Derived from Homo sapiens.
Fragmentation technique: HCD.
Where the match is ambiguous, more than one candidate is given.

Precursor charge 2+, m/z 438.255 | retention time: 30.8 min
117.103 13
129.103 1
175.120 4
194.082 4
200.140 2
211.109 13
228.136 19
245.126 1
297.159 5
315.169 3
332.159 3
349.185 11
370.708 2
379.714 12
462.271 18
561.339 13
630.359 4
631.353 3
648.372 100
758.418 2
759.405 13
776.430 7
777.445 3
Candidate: VQSVLSSR
Posterior probability: 99%
Modifications: none
Formula: C36H66N12O13
Theoretical neutral mass: 874.4872 Da
Cleavages seen: 6 of 7
Source protein: Mitochondrial genome maintenance exonuclease 1 (MGME1, Q9BQP7)
Precursor neutral mass: 874.495 Da
Fragment assignments: 175.120 y(1), 349.185 y(3), 462.271 y(4), 561.339 y(5), 648.372 y(6), 776.430 y(7), 228.136 b(2), 315.169 b(3), 245.126 y(2)-NH3, 332.159 y(3)-NH3, 630.359 y(6)-H2O, 758.418 y(7)-H2O, 759.405 y(7)-NH3, 379.714 y(7)-H2O 2+, 211.109 b(2)-NH3, 297.159 b(3)-H2O, 200.140 a(2)